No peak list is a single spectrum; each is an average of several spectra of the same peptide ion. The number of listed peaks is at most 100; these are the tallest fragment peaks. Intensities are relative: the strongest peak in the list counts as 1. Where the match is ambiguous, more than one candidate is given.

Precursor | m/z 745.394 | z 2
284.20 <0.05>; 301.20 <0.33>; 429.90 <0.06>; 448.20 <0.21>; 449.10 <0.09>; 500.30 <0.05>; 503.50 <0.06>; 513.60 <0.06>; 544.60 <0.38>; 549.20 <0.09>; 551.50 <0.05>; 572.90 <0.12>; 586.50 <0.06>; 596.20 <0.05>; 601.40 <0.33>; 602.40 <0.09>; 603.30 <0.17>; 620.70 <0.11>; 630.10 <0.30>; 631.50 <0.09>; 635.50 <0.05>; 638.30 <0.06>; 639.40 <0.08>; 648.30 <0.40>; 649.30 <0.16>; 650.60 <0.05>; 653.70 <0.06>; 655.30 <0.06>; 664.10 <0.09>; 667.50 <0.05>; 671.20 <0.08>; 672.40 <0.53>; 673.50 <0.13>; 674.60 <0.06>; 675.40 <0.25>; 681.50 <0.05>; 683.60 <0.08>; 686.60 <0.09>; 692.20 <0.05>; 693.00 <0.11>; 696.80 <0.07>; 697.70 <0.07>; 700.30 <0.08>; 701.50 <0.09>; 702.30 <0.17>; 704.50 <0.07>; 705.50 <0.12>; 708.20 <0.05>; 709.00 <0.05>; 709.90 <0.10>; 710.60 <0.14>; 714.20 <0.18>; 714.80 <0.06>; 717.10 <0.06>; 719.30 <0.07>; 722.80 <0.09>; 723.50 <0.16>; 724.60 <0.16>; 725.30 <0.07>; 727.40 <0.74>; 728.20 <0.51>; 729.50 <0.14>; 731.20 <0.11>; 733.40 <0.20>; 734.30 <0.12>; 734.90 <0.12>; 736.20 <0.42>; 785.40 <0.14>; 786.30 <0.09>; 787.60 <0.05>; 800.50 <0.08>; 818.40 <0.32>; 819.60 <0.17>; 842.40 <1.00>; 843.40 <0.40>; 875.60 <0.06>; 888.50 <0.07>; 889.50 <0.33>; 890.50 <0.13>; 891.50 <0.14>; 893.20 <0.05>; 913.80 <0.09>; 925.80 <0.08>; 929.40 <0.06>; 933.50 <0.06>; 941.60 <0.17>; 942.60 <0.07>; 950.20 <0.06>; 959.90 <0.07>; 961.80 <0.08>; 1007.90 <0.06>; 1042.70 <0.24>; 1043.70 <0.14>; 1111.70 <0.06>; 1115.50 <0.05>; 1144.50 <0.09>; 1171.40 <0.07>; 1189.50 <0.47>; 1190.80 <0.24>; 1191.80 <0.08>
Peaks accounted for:
y5	601.40
y6 +A	672.40
y7 +I	785.40
y8 +G	842.40
y9 +V	941.60
y10 +T	1042.70
y11 +F	1189.50
y12++ +H	664.10
b2 +YH	301.20
b3 +F	448.20
b4 +T	549.20
b5 +V	648.30
b6 +G	705.50
b7 +I	818.40
b8 +A	889.50
b10 +PE	1115.50
b7-H2O	800.50
parent-H2O++	736.20
y5 iso1	602.40
b5 iso1	649.30
y6 iso1	673.50
y7 iso1	786.30
b7 iso1	819.60
y8 iso1	843.40
b8 iso1	890.50
y9 iso1	942.60
y10 iso1	1043.70
Proposed sequence: YHFTVGIAPESLR
How sure: 0.99
Chemical formula: C69H104N18O19
Intensity explained: 45%
Bonds covered: 9 of 12
Protein match: Riboflavin synthase (rib5, Q9Y7P0)
Residues: 57-69
Taxon: Schizosaccharomyces pombe
Stretches of unproven order: P9-E10, S11-R13

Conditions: organism=Schizosaccharomyces pombe. Fragmented using CID. Expect fragment mass errors of up to 0.5 m/z.